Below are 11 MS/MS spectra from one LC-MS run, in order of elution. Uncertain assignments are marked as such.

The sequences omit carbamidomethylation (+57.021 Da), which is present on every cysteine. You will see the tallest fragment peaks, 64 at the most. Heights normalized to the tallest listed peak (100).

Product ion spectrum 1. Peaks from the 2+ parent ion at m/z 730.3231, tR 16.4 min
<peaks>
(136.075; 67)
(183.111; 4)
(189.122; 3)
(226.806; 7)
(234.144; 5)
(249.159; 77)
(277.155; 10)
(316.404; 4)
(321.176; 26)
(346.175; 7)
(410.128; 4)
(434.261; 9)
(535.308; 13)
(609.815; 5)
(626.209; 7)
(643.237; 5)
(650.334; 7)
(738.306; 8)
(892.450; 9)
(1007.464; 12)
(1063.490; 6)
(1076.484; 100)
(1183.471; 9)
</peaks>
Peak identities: no assignments
Proposed peptide: no confident match
Neutral mass: 1458.632 Da

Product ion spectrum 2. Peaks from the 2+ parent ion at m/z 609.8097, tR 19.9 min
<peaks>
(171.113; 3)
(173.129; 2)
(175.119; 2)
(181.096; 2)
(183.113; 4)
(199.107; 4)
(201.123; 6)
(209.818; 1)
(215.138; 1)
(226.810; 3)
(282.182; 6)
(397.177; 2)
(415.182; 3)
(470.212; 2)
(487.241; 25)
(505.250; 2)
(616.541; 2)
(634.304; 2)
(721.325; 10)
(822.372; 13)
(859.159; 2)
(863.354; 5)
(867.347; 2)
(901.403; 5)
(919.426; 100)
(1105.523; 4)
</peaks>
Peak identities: no assignments
Proposed peptide: none found
Neutral mass: 1217.605 Da

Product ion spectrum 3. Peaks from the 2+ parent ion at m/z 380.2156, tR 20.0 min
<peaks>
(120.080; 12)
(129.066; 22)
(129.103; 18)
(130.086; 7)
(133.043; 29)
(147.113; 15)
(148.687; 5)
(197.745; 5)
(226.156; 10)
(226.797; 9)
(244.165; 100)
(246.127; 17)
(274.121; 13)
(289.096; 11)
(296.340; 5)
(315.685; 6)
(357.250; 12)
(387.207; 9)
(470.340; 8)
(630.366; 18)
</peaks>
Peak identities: no assignments
Proposed peptide: no confident match
Neutral mass: 758.417 Da

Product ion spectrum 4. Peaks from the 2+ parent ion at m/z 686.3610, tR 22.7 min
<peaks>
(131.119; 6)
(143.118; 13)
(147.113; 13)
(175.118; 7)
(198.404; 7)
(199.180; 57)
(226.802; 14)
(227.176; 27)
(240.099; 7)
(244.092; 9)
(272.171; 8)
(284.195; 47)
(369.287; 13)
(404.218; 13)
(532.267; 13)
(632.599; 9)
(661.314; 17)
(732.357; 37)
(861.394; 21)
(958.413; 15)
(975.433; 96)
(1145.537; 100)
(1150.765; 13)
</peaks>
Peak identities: no assignments
Proposed peptide: none found
Neutral mass: 1370.707 Da

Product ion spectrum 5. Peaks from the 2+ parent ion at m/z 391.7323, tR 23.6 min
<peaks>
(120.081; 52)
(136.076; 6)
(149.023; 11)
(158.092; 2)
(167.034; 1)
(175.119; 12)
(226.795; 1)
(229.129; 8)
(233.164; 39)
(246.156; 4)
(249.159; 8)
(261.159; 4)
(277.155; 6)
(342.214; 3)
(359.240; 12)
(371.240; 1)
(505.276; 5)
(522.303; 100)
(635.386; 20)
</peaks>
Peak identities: no assignments
Proposed peptide: no reliable match
Neutral mass: 781.450 Da

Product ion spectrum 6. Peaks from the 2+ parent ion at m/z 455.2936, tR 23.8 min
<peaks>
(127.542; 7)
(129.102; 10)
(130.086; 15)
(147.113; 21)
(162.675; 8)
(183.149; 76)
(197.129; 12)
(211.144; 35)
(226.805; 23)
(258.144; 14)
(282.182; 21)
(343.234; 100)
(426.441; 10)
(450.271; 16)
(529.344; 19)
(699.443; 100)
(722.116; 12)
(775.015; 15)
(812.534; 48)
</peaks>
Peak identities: no assignments
Proposed peptide: no confident match
Neutral mass: 908.573 Da

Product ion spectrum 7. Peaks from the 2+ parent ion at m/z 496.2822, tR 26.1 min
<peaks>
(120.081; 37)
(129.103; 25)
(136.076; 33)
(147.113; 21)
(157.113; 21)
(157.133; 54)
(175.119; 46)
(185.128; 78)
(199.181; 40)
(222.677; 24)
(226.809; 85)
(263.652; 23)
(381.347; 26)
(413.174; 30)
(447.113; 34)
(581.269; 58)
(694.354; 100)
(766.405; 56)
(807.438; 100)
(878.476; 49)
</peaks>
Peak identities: no assignments
Proposed peptide: unassigned
Neutral mass: 990.550 Da

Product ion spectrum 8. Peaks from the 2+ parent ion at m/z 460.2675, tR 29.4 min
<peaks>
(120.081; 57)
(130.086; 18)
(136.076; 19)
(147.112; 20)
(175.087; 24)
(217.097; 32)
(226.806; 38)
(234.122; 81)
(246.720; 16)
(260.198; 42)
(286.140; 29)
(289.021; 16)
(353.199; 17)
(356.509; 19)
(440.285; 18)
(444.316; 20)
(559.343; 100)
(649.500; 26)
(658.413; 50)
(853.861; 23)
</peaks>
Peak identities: F immonium = 120.08; y1-NH3 = 130.09; y1 = 147.11; a2 = 234.12; y2 = 260.20; int. VDA = 286.14; y4 = 444.32; y5 = 559.34; y6 = 658.41
Proposed peptide: NFVDAIIK (confidence 0.95)
Chemical formula: C43H70N10O12; Share of listed intensity explained: 63%; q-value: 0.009; Neutral mass: 918.520 Da

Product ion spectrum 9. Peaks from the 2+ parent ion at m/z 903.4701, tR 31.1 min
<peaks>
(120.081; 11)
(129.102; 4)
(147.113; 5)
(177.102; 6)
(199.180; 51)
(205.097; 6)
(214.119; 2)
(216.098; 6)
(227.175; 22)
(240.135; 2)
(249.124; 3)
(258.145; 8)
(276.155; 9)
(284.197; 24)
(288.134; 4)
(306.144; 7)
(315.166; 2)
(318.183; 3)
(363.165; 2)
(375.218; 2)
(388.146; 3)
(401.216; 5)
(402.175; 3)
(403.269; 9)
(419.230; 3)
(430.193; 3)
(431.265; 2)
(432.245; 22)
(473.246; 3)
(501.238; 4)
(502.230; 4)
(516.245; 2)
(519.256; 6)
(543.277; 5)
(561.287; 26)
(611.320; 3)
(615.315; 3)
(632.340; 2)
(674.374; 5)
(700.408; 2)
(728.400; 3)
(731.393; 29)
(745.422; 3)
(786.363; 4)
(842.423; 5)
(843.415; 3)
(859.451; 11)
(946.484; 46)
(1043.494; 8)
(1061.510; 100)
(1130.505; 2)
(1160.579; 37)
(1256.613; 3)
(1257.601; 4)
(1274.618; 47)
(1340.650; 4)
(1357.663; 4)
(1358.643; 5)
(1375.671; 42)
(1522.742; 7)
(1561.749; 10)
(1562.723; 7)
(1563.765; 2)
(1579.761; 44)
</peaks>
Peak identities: no assignments
Proposed peptide: unassigned
Neutral mass: 1804.926 Da

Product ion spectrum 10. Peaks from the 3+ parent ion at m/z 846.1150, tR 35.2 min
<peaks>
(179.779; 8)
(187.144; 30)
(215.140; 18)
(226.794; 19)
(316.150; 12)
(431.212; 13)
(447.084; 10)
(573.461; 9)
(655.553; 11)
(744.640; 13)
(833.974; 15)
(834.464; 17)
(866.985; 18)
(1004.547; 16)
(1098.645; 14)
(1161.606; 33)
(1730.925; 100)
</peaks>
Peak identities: a2 = 187.14; b2 = 215.14; int. TDV = 316.15; b4 = 431.21; y10 = 1161.61; y16 = 1730.93
Proposed peptide: TITDVFEPGSTVKPMVVM[+15.9949]TALQR (confidence 0.35); or TITDVFEPGSTVKPM[+15.9949]VVMTALQR (confidence 0.25)
The fragments leave the site open.
Neutral mass: 2535.323 Da

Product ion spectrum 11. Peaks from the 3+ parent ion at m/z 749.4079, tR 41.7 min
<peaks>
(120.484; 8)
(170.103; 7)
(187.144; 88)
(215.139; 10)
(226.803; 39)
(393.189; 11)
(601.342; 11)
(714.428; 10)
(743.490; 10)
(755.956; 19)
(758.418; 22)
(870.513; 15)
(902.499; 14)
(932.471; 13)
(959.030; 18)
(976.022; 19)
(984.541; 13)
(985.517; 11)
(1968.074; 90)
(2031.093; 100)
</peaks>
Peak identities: no assignments
Proposed peptide: not identified
Neutral mass: 2245.202 Da

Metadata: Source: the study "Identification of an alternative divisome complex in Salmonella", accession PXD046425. Source species: Salmonella enterica subsp. enterica serovar Typhimurium str. SL1344. Conditions of this sample: strain: SL1344; material: membrane protein pull-down; genotype: deletion of PBP3SAL; medium: LB pH 4.6; time: mid-exponential phase; extract: NP-40 solubilised membrane proteins. The peptides come from proteins digested with trypsin. Mass spectrometer used: Orbitrap Exploris 240.